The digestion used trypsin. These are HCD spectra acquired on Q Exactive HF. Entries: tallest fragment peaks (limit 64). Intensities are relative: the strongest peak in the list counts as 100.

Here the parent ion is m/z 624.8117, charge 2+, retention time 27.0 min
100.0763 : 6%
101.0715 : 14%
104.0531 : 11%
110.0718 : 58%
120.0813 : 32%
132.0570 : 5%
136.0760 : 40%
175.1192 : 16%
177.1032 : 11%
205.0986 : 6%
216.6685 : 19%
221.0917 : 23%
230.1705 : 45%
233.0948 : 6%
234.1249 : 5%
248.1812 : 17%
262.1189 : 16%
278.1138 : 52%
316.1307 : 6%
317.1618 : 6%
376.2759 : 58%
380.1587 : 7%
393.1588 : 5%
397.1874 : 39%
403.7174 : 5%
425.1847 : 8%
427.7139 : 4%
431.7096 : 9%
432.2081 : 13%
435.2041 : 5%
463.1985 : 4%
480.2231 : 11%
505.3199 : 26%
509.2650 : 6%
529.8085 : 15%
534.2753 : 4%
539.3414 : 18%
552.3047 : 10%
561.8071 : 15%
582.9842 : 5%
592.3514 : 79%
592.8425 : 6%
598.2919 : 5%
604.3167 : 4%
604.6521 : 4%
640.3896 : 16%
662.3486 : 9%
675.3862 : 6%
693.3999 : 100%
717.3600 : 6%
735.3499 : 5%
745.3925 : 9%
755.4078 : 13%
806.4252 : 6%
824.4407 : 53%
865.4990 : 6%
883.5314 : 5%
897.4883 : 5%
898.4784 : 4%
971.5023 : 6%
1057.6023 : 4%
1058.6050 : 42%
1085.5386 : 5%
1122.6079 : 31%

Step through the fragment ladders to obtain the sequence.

Precursor (2+) at m/z 624.8117: neutral mass 1247.609 Da.

y ladder from the C-terminus, baseline water + proton = 19.018:
y1 376.2759: +357.2581 = K(+229.16)
y2 505.3199: +129.0440 = E
y3 592.3514: +87.0315 = S
y4 693.3999: +101.0485 = T
y5 824.4407: +131.0408 = M
y6 971.5023: +147.0616 = F
Delta (MH+ - last y): 277.11 = tentatively N + Y, order unknown

b series, read from the N-terminus, starting from a proton (1.007):
b2 221.0917: +220.0844 = tentatively G + Y, order unknown
b3 278.1138: +57.0221 = G
b4 425.1847: +147.0709 = F

Together the steps give <gap 220.0844>GFMTSEK[TMT6plex], with each open stretch written as its mass.

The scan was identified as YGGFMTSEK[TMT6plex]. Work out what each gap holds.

YG weighs 220.085, for the gap of 220.0844.
The peptide's calculated mass is 1247.606 Da.

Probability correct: 0.99
Identified fragments: imm(M) (104.05), imm(F) (120.08), imm(Y) (136.08), internal GF-CO (177.10), internal GF (205.10), b2 (221.09), whole tag (230.17), internal MT (233.09), internal GGF (262.12), b3 (278.11), y1 (376.28), internal GGFM (393.16), a4 (397.19), y5-H2O++ (403.72), b4 (425.18), y2 (505.32), y8-H2O++ (534.28), y3 (592.35), y4-H2O (675.39), y4 (693.40), y5-H2O (806.43), y5 (824.44), y6 (971.50)